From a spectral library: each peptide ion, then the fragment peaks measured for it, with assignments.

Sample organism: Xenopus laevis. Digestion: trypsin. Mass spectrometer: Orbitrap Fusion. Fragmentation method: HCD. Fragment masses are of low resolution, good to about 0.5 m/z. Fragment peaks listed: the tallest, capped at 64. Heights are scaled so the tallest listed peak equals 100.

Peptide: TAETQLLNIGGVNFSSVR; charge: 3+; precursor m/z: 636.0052
(129.10 10.8) / (145.05 23.2) = a2 / (173.06 20.9) = b2 / (175.17 14.5) = y1 / (183.12 7.7)
(186.13 7.2) / (200.19 17.1) / (211.14 7.4) / (214.10 10.2) / (228.10 17.7)
(230.13 6.7) / (234.07 10.0) / (302.17 8.6) = b3 / (338.14 9.1) / (341.20 17.3)
(343.22 8.7) = y3-H2O / (361.17 11.9) = y3 / (385.18 4.9) = b4-H2O / (403.16 5.9) = b4 / (415.20 4.1)
(448.18 29.5) = y4 / (449.19 6.3) = y4 13C / (454.26 6.0) / (472.18 5.7) / (513.24 11.4)
(529.32 6.9) / (531.17 9.7) = b5 / (543.29 5.6) / (595.36 30.2) = y5 / (596.39 9.0) = y5 13C
(626.33 14.4) = b6-H2O / (627.29 11.7) / (644.24 22.9) = b6 / (645.25 8.3) = b6 13C / (692.33 7.2) = y6-NH3
(709.31 65.6) = y6 / (710.34 25.0) = y6 13C / (711.38 5.2) / (739.32 8.0) = b7-H2O / (757.28 13.5) = b7
(758.34 6.2) = b7 13C / (846.42 15.6) / (853.42 9.3) = b8-H2O / (854.50 7.7) / (865.41 32.2) = y8
(866.41 11.7) / (871.38 9.8) = b8 / (905.41 11.5) = y9-NH3 / (906.45 3.7) = y9-NH3 13C / (922.42 100.0) = y9
(923.41 52.2) = y9 13C / (924.55 8.0) / (984.47 4.0) = b9 / (1035.55 11.5) = y10 / (1036.43 7.2) = y10 13C
(1041.26 4.2) / (1055.69 3.7) / (1056.60 10.1) / (1098.44 3.6) = b11 / (1132.51 3.9) = y11-NH3
(1133.56 2.1) = y11-NH3 13C / (1149.53 13.5) = y11 / (1150.54 11.2) = y11 13C / (1151.49 2.3)
Estimated confidence: 99%

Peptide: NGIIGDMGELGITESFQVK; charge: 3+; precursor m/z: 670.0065
(129.07 33.8) = y1-H2O / (130.04 22.9) / (143.15 22.0) / (147.13 23.6) = y1 / (159.04 24.1)
(172.03 55.6) = b2 / (203.11 13.8) / (231.05 16.2) / (246.11 14.5) = y2 / (276.12 17.1)
(285.15 100.0) = b3 / (286.12 24.4) / (318.15 18.3) / (356.18 14.4) = y3-H2O / (357.16 22.3) = y3-NH3
(363.12 15.9) / (374.28 15.3) = y3 / (398.21 13.3) = b4 / (419.88 9.5) = y7^2+ / (470.32 10.5)
(472.25 12.7) / (476.29 9.8) = y8^2+ / (490.11 12.0) / (495.95 13.0) / (521.33 16.3) = y4
(543.47 8.7) / (551.98 11.4) / (570.32 11.2) = b6 / (575.21 10.9) / (585.17 12.4)
(603.19 18.8) / (608.28 65.5) = y5 / (609.38 18.8) = y5 13C / (618.27 11.2) / (732.58 11.3)
(737.34 36.7) = y6 / (738.39 18.0) = y6 13C / (751.08 11.7) / (773.33 25.3) / (774.25 17.1)
(804.25 10.9) / (838.37 97.3) = y7 / (839.37 42.7) = y7 13C / (870.37 14.2) = b9-NH3 / (887.30 27.5) = b9
(888.36 15.4) = b9 13C / (901.38 8.5) / (902.33 8.2) / (951.49 24.2) = y8 / (952.38 11.2) = y8 13C
(972.61 9.2) / (990.50 8.6) = y9-H2O / (1000.26 8.1) / (1008.41 65.3) = y9 / (1009.46 24.3) = y9 13C
(1010.45 10.5) / (1040.47 9.2) = b11-NH3 / (1057.42 12.5) = b11 / (1103.57 7.6) = y10-H2O / (1121.60 17.4) = y10
(1122.55 9.2) = y10 13C / (1125.59 5.8) / (1307.63 6.5) = y12 / (1308.81 7.4)
Estimated confidence: 99%

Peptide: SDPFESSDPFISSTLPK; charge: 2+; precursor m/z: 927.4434
(129.11 41.0) = y1-H2O / (136.11 18.5) / (147.08 13.8) = y1 / (175.15 15.4) = a2 / (183.17 13.8)
(185.11 14.4) = b2-H2O / (217.15 76.8) / (226.18 17.1) = y2-H2O / (227.15 15.7) / (244.17 66.1) = y2
(245.17 49.9) / (262.15 15.7) / (300.16 25.4) = b3 / (353.23 16.6) / (358.15 16.1)
(360.20 15.3) / (371.23 17.4) / (374.17 60.9) / (419.04 14.0) = a4 / (447.14 18.6) = b4
(452.26 17.2) / (458.13 13.8) = y4 / (461.22 15.5) / (489.22 12.3) / (530.06 11.8)
(545.24 18.2) = y5 / (558.17 11.3) = b5-H2O / (569.16 16.4) / (575.12 11.5) / (576.27 31.7) = b5
(627.07 18.7) / (632.36 41.0) = y6 / (633.26 17.2) = y6 13C / (645.10 20.6) = b6-H2O / (663.23 40.4) = b6
(664.38 18.1) = b6 13C / (716.27 14.4) / (718.44 16.9) / (719.43 11.9) / (729.51 23.0)
(802.27 12.1) / (826.67 65.7) = y15^2+ / (863.35 11.4) / (865.45 11.7) = b8 / (876.31 15.0)
(907.53 15.5) / (960.55 16.3) / (989.48 100.0) = y9 / (990.50 46.7) = y9 13C / (1022.54 15.6)
(1104.67 30.0) = y10 / (1155.75 16.5) / (1172.48 45.4) / (1173.54 19.6) / (1191.60 46.3) = y11
(1192.59 25.0) = y11 13C / (1278.57 55.2) = y12 / (1279.59 33.6) = y12 13C / (1285.68 21.3) / (1384.81 12.0)
(1389.76 12.3) = y13-H2O / (1407.63 25.5) = y13 / (1408.71 44.3) / (1555.83 13.1)
Estimated confidence: 99%